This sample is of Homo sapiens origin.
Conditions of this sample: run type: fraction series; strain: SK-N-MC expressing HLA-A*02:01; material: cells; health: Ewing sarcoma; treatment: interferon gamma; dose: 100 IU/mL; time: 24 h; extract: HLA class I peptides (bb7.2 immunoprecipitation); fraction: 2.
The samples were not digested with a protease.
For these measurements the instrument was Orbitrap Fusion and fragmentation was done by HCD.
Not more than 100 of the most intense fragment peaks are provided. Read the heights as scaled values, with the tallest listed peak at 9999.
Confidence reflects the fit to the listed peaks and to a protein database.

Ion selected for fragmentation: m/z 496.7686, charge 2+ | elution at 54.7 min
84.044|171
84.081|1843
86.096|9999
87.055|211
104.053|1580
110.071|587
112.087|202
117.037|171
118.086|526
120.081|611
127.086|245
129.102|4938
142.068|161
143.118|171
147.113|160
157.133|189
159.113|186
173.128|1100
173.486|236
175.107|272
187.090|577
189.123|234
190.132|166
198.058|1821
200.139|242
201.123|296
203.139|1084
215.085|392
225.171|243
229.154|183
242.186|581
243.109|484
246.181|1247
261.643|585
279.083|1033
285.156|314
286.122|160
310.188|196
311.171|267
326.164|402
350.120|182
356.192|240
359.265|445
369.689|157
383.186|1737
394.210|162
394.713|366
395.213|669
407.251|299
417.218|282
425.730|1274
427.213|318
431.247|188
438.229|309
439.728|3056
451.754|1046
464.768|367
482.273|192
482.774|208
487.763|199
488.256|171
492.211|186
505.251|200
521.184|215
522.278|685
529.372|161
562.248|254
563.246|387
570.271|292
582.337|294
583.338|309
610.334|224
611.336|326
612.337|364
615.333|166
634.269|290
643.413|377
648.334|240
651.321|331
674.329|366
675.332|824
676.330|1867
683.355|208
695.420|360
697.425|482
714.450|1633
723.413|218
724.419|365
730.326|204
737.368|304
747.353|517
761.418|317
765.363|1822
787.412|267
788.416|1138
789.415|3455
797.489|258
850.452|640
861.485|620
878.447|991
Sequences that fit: {"MM(ox)ANGILKV": 0.95}
Intensity explained: 37%; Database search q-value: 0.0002; Protein match: Adenosylhomocysteinase (AHCY, P23526)
Peak identities: [(84.081, "K-NH3 immonium"), (86.096, "L/I immonium"), (87.055, "N immonium"), (104.053, "M immonium"), (118.086, "y1"), (215.085, "b2-CH4SO"), (229.154, "y2-NH3"), (243.109, "internal ANG"), (246.181, "y2"), (279.083, "b2"), (285.156, "internal NGI"), (286.122, "b3-CH4SO"), (350.120, "b3"), (356.192, "internal ANGI"), (359.265, "y3"), (431.247, "y8++"), (438.229, "b8++"), (464.768, "p-CH4SO++"), (487.763, "p-H2O++"), (488.256, "p-NH3++"), (521.184, "b5"), (529.372, "y5"), (570.271, "b6-CH4SO"), (634.269, "b6"), (643.413, "y6"), (683.355, "b7-CH4SO"), (697.425, "y7-NH3"), (714.450, "y7"), (730.326, "b7-NH3"), (747.353, "b7"), (797.489, "y8-CH4SO"), (861.485, "y8")]